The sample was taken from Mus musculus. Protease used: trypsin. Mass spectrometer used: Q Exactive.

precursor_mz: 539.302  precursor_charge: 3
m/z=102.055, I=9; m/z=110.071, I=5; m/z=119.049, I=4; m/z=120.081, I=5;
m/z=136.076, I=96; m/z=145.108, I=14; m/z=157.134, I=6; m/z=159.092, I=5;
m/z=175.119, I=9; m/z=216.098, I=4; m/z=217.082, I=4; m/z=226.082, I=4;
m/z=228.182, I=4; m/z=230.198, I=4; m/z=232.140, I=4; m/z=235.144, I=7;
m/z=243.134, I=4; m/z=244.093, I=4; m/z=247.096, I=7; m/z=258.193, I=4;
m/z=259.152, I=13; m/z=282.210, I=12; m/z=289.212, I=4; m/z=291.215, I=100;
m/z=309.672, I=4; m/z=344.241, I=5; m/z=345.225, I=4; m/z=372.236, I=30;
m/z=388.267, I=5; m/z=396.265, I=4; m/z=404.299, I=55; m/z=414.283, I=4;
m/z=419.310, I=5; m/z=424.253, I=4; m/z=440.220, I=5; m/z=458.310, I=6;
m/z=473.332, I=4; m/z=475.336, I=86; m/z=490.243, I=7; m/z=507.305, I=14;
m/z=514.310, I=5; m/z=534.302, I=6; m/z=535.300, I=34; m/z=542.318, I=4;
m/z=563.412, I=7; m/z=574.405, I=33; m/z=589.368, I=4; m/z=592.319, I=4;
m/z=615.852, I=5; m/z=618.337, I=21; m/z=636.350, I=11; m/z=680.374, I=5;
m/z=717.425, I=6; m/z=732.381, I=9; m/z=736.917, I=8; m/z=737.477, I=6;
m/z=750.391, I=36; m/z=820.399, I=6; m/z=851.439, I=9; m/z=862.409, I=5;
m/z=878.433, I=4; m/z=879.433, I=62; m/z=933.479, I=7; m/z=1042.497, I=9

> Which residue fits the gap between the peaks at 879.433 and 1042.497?
For a gap of 163.064, the match is tyrosine (Y), with residue mass 163.063.

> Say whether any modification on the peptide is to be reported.
Affirmative: an iTRAQ 4-plex tag on the N-terminus and an iTRAQ 4-plex tag on K11.

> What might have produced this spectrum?
* (+144.10)-NLYTNEYVAIK(+144.10) (99%)

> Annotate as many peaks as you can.
  291.215 y1
  404.299 y2
  475.336 y3
  574.405 y4
  259.152 b1
  372.236 b2
  535.300 b3
  636.350 b4
  750.391 b5
  879.433 b6
  1042.497 b7
  458.310 y3-NH3
  618.337 b4-H2O
  732.381 b5-H2O
  862.409 b6-NH3
  344.241 a2
  507.305 a3
  851.439 a6
  216.098 internal TN
  226.082 internal NE-H2O
  244.093 internal NE
  102.055 Imm-E
  136.076 Imm-Y
  145.108 intact tag

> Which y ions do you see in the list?
y1, y2, y3 and y4.

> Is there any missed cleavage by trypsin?
Missed sites: 0.

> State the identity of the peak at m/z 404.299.
m/z 404.299 is assigned as y2, that is, the last 2 residues (IK), charge 1+.

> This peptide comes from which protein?
Casein kinase I isoform gamma-1 (Csnk1g1, Q8BTH8), residues 63 to 73 (not unique: other genes encoding it, 2).